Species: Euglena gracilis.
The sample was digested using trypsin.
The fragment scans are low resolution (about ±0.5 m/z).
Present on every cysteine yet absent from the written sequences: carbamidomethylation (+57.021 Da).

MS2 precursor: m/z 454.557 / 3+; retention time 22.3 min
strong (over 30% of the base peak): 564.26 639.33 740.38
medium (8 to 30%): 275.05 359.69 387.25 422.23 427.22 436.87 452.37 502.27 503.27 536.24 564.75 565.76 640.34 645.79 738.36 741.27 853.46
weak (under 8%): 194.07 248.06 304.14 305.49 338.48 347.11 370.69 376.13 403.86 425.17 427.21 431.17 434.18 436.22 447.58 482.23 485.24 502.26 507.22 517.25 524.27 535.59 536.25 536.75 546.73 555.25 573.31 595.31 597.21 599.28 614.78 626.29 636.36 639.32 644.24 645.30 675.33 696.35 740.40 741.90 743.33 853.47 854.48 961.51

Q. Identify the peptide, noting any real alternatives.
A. AYGGCLTHDLVR (99%)

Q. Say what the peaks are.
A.
275.05: b3-NH3+
387.25: y3+
427.22: y7++
485.24: y4-NH3+
502.27: y4+
503.27: y4+ isotope
507.22: y8++
564.26: y10++
639.33: y5+
640.34: y5+ isotope
645.79: y11++
740.38: y6+
853.46: y7+

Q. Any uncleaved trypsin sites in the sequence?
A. None.

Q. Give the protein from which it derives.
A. 60S large subunit ribosomal protein eL34 (A0A7L5NVS1), residues 80 to 91.

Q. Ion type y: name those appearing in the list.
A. y3, y4, y5, y6, y7, y8, y10 and y11.

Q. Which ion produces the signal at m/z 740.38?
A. It is y6+ at m/z 740.38: the last 6 residues (THDLVR), charge 1+.